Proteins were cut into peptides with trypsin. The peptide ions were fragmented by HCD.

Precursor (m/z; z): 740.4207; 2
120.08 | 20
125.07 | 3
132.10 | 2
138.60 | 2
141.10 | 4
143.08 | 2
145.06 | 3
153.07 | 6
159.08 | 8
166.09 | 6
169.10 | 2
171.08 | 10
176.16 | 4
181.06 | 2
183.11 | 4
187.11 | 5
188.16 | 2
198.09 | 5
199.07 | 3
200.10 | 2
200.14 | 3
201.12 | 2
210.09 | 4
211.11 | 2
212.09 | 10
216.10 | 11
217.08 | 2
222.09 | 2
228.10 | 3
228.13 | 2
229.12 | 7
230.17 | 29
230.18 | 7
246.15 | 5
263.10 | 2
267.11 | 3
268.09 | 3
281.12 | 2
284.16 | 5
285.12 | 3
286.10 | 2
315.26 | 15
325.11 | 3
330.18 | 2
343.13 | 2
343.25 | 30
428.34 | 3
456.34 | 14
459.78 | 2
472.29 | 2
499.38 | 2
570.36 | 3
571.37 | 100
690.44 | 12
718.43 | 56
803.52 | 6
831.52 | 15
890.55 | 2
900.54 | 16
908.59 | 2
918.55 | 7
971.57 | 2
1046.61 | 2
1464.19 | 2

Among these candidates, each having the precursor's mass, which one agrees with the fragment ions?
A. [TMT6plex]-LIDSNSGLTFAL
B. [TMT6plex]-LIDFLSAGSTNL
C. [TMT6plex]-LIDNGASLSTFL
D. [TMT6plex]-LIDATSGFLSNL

[TMT6plex]-LIDFLSAGSTNL (B). Matched b and y ions: 4 for A, 9 for B, 4 for C and 5 for D.

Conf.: strong
Ions assigned: 571.37 = b3; 718.43 = b4; 343.25 = b1; 230.17 = tag ion; 120.08 = immonium F; 900.54 = b6-H2O; 831.52 = b5; 315.26 = a1; 456.34 = b2; 690.44 = a4; 216.10 = int(TN); 159.08 = int(SA); 918.55 = b6; 229.12 = y2-NH3; 803.52 = a5; 198.09 = int(TN-H2O); 246.15 = y2; 183.11 = int(LS-H2O); 428.34 = a2; 145.06 = int(GS); 201.12 = int(LS); 228.13 = y2-H2O; 1046.61 = b8; 263.10 = int(DF); 890.55 = a6; 132.10 = y1; 971.57 = b7-H2O